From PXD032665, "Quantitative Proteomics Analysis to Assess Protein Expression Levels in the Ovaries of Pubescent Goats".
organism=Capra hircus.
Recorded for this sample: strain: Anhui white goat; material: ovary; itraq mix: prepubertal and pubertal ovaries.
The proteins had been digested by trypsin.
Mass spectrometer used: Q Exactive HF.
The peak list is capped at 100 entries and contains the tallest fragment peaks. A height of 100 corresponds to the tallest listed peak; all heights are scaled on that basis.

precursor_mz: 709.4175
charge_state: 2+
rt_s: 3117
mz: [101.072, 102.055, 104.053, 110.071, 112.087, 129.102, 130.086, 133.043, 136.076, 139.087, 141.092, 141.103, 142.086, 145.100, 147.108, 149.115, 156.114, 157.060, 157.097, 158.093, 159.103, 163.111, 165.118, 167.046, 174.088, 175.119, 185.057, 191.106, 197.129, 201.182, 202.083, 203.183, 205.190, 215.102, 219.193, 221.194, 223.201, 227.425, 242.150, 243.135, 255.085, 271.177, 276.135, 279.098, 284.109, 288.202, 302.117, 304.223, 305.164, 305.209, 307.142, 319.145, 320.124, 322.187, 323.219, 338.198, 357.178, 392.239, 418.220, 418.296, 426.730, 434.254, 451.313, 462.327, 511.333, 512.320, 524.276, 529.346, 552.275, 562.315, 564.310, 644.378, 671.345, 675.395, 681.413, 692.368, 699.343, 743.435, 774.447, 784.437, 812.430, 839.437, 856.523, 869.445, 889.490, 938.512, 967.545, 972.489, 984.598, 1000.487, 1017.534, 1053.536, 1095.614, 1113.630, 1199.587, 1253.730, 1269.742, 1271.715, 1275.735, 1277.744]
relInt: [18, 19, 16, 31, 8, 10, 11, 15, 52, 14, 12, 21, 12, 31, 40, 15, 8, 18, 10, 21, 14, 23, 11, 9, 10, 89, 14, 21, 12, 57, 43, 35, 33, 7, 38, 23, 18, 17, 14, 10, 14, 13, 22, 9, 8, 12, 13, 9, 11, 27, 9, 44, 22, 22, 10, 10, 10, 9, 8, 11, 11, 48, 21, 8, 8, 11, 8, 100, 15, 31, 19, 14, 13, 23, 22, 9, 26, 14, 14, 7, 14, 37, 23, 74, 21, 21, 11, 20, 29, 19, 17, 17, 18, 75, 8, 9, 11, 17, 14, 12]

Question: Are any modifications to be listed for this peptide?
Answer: Yes, modified as follows: an iTRAQ 8-plex tag on the N-terminus.

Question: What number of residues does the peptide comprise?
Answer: It contains 9 residues.

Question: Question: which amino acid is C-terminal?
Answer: Arginine, R.

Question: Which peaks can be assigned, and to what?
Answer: 175.119 (y1 +R) | 288.202 (y2 +I) | 529.346 (y4 +QL) | 644.378 (y5 +D) | 743.435 (y6 +V) | 856.523 (y7 +L) | 984.598 (y8 +Q) | 434.254 (b1 +[+304.2054]-E) | 562.315 (b2 +Q) | 675.395 (b3 +L) | 889.490 (b5 +VD) | 1017.534 (b6 +Q) | 158.093 (y1-NH3) | 271.177 (y2-NH3) | 511.333 (y4-H2O) | 512.320 (y4-NH3) | 967.545 (y8-NH3) | 357.178 (internal DQL) | 101.072 (immonium Q) | 102.055 (immonium E) | 112.087 (immonium R-NH3)

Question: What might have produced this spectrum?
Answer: [+304.2054]-EQLVDQLIR, probability 99%